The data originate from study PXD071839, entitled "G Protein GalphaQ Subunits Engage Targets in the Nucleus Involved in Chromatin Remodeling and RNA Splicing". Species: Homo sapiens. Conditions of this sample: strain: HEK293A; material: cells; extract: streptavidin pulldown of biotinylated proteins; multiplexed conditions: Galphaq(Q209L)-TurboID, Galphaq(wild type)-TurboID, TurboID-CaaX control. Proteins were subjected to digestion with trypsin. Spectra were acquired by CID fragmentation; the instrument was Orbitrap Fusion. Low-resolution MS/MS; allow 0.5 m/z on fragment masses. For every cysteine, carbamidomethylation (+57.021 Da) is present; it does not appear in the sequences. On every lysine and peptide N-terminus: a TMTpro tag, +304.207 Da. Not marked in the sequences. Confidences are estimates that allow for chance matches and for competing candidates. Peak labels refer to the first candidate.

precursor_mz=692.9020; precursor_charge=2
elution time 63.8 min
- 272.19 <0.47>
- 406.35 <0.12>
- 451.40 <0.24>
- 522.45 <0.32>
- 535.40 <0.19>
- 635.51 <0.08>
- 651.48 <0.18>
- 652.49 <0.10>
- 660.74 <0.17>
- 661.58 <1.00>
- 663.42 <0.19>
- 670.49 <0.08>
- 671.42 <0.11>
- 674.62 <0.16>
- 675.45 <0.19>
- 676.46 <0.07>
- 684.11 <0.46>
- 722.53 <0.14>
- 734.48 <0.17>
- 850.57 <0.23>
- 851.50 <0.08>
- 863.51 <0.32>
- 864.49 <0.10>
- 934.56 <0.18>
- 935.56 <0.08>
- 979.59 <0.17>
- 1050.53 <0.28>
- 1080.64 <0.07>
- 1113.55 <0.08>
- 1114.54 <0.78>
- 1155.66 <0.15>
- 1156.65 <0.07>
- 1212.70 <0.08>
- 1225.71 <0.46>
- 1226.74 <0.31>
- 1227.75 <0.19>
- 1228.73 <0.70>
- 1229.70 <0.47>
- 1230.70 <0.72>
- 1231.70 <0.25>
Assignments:
- 451.40: y1
- 522.45: y2
- 651.48: y3
- 722.53: y4
- 850.57: y6
- 979.59: y7
- 406.35: b1
- 535.40: b2
- 663.42: b4
- 734.48: b5
- 863.51: b6
- 934.56: b7
- 635.51: a4
- 684.11: prec-H2O 2+
- 652.49: y3 isotope
- 851.50: y6 isotope
- 864.49: b6 isotope
- 935.56: b7 isotope
Proposed peptide: TEGAAEAK (confident)
Modifications: only the fixed ones
Error: +2.9 ppm
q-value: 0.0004
Taxon: Homo sapiens
Stretches of unproven order: G3-A4